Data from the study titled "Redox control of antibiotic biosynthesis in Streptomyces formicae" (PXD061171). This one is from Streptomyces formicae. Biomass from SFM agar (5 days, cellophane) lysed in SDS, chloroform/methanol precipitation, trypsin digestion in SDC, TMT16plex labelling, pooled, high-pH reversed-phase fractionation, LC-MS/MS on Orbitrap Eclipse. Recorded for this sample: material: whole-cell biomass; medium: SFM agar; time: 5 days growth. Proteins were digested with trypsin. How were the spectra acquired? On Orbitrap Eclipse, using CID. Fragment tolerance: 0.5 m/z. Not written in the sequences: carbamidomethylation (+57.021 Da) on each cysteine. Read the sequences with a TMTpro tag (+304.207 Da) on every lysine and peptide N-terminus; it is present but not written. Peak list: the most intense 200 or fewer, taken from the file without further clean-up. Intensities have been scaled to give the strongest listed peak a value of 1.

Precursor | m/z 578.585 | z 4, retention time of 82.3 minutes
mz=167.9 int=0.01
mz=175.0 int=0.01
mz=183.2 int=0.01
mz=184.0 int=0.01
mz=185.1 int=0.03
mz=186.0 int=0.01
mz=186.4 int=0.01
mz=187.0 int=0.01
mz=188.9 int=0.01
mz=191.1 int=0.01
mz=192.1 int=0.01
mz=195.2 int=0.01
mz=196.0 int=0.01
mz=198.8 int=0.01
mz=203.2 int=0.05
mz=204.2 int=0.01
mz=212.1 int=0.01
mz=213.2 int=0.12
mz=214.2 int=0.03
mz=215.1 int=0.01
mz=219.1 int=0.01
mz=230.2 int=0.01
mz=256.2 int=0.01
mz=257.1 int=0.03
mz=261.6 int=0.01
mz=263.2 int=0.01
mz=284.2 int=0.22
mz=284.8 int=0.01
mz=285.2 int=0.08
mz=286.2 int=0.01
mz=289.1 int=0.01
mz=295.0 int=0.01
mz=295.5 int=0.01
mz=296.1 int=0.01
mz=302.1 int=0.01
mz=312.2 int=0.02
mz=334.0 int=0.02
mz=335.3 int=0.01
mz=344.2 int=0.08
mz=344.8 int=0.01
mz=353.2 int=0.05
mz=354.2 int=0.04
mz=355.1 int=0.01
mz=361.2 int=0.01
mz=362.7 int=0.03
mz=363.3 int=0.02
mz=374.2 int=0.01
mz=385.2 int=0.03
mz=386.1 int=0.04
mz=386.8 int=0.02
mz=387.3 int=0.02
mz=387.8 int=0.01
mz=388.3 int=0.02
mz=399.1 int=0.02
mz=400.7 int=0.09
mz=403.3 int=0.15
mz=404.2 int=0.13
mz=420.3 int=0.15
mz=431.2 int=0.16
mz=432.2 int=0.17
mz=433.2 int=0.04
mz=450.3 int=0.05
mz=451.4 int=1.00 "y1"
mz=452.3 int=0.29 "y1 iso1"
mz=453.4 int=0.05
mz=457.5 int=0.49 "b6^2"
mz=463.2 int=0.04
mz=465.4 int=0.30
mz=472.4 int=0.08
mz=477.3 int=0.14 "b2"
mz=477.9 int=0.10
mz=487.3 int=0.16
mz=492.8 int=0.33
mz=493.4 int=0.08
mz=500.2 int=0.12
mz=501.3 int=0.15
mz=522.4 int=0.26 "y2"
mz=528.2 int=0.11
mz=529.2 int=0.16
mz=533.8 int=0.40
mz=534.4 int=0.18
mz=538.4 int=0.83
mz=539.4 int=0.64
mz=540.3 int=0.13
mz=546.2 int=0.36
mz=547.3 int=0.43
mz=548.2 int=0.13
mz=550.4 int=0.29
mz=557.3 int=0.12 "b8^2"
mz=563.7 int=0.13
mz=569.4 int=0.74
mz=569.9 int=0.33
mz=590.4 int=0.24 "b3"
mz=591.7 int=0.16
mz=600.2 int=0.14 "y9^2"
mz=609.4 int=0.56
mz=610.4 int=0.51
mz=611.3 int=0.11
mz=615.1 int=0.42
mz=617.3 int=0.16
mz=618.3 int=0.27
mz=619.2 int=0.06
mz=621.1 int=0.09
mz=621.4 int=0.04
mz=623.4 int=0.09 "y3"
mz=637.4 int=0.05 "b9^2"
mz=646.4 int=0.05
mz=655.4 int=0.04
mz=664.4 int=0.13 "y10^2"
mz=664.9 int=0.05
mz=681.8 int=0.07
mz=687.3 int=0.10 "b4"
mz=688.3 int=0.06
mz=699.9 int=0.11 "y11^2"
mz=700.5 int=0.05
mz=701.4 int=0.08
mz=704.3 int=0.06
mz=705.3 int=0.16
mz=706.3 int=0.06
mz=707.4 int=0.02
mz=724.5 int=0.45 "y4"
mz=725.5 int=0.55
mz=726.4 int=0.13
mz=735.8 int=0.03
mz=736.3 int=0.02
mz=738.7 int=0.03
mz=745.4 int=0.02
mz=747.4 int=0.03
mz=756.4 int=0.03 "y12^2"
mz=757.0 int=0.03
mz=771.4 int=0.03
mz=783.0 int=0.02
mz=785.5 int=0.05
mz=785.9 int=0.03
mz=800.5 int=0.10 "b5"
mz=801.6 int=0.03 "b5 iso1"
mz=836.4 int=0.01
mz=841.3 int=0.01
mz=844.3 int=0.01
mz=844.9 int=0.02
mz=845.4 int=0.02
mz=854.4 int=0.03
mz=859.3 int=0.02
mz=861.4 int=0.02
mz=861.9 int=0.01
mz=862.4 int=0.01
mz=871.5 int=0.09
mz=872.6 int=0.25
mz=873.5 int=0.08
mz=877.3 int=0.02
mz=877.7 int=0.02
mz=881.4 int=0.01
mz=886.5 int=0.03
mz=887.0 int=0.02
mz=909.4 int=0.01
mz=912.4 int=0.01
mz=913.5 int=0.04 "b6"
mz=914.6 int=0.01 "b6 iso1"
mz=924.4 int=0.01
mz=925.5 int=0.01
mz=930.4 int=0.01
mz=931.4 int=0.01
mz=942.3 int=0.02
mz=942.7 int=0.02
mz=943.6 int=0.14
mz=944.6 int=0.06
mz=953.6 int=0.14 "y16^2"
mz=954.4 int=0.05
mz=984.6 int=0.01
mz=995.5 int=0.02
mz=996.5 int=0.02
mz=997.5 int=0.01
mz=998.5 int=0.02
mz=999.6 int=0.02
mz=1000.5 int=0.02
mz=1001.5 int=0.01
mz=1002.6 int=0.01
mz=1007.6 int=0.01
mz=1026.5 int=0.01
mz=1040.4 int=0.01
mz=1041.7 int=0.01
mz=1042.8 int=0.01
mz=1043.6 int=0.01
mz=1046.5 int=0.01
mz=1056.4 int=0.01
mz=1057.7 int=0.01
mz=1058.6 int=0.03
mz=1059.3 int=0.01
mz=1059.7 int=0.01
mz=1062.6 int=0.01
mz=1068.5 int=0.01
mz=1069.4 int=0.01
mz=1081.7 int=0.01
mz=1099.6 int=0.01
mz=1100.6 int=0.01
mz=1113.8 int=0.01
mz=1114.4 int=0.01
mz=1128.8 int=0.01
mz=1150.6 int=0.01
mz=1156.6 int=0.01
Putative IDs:
1. TAIPLIAECGASVTTAK: 99%
Formula: C89[13C]14H177N21[15N]4O31S
Theoretical neutral mass: 2310.3114 Da
Share of listed intensity explained: 23%
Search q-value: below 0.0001
Protein: Transcriptional regulator, TetR family (KY5_6250, A0A291QI83)
Organism: Streptomyces formicae
Neutral mass: 2310.311 Da
Order taken from the database: G10-V13